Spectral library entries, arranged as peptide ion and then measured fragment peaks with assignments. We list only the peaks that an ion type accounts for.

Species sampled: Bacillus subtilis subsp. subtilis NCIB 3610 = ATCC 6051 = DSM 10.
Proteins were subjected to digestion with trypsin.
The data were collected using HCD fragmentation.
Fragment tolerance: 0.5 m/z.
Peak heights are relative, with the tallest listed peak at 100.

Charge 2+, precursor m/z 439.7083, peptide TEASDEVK
203.1 72 a(2)
231.1 52 b(2)
246.2 27 y(2)
302.2 6 b(3)
375.2 11 y(3)
431.0 87 prec-H2O 2+
473.1 6 y(4)-NH3
490.1 13 y(4)
577.2 23 y(5)
648.2 100 y(6)
649.4 27 y(6) isotope
777.1 20 y(7)
Chance of being right: 99%